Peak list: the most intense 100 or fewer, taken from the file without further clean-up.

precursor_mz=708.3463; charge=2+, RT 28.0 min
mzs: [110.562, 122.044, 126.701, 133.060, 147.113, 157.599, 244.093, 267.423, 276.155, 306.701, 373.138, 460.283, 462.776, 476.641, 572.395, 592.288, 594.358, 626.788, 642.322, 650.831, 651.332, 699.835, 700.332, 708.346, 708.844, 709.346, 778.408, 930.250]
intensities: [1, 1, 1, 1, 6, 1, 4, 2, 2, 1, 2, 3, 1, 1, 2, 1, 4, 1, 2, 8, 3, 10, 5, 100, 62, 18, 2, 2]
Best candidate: DQELNRQQQEK, high
Elemental formula: C56H94N20O23 | Explained intensity: 91% | Bonds covered: 5 of 10 | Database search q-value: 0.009 | Source protein: Nucleoprotein/polynucleotide-associated enzyme (PP_1658, Q88MB6) | Measured neutral mass: 1414.678 Da | Order not shown by the fragments: L4-Q9
Annotated peaks:
ion	m/z
y1	147.113
b2	244.093
y2	276.155
b3	373.138
b10-NH3++	626.788
y5-H2O	642.322
y10++	650.831
y10++ M+1	651.332
precursor-NH3++	699.835
precursor-NH3++ M+1	700.332
precursor++	708.346
precursor++ M+1	708.844
precursor++ M+2	709.346

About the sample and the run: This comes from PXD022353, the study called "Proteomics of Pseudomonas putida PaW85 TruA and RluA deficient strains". organism=Pseudomonas putida KT2440. Sample details: strain: PaW85 (KT2440 isogenic); material: whole cells; genotype: wild type; medium: M9 glucose + casamino acids; time: mid-log phase. Protease for the digest: trypsin. The mass spectrometer was LTQ Orbitrap XL.